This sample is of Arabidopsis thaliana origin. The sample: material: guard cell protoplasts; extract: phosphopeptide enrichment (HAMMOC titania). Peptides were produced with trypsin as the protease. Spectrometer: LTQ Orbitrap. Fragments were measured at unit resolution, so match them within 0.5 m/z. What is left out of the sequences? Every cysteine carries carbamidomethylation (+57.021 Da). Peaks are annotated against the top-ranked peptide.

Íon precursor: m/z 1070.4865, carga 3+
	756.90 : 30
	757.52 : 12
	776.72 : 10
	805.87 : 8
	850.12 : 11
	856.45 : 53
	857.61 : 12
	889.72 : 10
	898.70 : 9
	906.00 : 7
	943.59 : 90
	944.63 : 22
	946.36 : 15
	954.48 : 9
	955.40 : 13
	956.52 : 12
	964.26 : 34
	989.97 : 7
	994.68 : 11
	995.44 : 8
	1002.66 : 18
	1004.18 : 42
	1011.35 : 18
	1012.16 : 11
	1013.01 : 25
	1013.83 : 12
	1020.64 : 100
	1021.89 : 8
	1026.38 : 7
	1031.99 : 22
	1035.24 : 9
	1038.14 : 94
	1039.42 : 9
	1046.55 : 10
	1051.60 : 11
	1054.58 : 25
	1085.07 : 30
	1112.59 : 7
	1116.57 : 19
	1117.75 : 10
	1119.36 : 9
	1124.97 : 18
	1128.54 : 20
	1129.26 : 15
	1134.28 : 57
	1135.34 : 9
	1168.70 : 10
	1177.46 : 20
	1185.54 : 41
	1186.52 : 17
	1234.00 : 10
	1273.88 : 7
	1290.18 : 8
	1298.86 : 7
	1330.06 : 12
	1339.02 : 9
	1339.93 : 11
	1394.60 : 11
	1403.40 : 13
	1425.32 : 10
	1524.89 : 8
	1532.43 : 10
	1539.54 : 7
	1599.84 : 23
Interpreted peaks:
856.45: y7
943.59: y8 +S
1185.54: y10 +LE
1298.86: y11 +L
1599.84: y14 +GED
964.26: y17(2+) +QQA
1116.57: b10
1539.54: b13 +S(ph)QQ
805.87: b14(2+) +A
1013.01: b18(2+)
1134.28: b20(2+) +LE
1339.02: b24(2+)
1403.40: b25(2+) +Q
1532.43: b27(2+) +EE
1054.58: y9-H2O
756.90: b14-H3PO4(2+)
850.12: b16-H3PO4(2+)
1004.18: b18-H2O(2+)
1020.64: b19-H3PO4(2+)
1085.07: b20-H3PO4(2+)
1128.54: b21-H3PO4(2+)
1290.18: b24-H3PO4(2+)
1168.70: b21-H2O(2+) or y10-NH3
1177.46: b21(2+) or b22-H3PO4(2+)
1038.14: parent-H3PO4(3+)
857.61: y7 iso1
944.63: y8 iso1
1117.75: b10 iso1
1186.52: y10 iso1
Likeliest peptide: SAADQQRETES(ph)QQAGEDLLESPLLQEEK [favoured]; alternatively S(ph)AADQQRETESQQAGEDLLESPLLQEEK [outside chance]; alternatively SAADQQRET(ph)ESQQAGEDLLESPLLQEEK [outside chance]
The site of the modification is ambiguous.
Observed mass: 3208.438 Da